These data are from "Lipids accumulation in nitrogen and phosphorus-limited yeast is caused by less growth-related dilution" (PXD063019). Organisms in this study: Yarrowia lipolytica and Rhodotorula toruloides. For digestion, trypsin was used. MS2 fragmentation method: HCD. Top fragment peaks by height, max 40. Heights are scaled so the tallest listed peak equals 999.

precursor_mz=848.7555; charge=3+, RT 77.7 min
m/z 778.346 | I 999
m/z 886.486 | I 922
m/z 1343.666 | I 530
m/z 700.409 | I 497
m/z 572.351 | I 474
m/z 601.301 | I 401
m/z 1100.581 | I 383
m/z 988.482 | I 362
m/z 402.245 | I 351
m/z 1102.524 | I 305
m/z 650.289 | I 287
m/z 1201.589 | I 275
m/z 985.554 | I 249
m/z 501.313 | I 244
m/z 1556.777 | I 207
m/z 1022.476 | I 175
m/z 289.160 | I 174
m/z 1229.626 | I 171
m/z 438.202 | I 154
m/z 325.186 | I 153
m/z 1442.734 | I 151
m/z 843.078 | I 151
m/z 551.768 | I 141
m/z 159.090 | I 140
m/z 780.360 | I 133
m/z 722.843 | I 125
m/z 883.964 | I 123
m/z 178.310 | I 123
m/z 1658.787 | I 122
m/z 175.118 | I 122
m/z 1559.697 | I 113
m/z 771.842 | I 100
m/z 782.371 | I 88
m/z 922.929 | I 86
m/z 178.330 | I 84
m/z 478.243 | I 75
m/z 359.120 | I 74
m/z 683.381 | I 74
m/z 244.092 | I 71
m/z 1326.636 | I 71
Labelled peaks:
- y1 +R, 175.118
- y2 +N, 289.160
- y3 +L, 402.245
- y4 +V, 501.313
- y5 +A, 572.351
- y6 +Q, 700.409
- y7 +W, 886.486
- y8 +V, 985.554
- y9 +D, 1100.581
- y10 +E, 1229.626
- y11 +N, 1343.666
- y12 +V, 1442.734
- y13 +N, 1556.777
- y15 2+ +PL, 883.964
- b4, 478.243
- b6 +GD, 650.289
- b7 +Q, 778.346
- b8 2+ +P, 438.202
- b9 +L, 988.482
- b10 +N, 1102.524
- b10 2+, 551.768
- b11 +V, 1201.589
- b11 2+, 601.301
- b13 2+ +NE, 722.843
- b14 +D, 1559.697
- b14 2+, 780.360
- b16 2+ +VW, 922.929
- b18 2+ +QA, 1022.476
- y6-NH3, 683.381
- y11-NH3, 1326.636
- b14-NH3 2+, 771.842
- precursor-NH3 3+, 843.078
- internal DQ, 244.092
- internal PLN, 325.186
- internal NED, 359.120
- Imm-W, 159.090
Interpretation: SRAYGDQPLNVNEDVWQAVLNR (99%)
Modifications: none | Theoretical neutral mass: 2543.2517 Da | Explained intensity: 96% | Bonds covered: 17 of 21 | Neutral mass: 2543.245 Da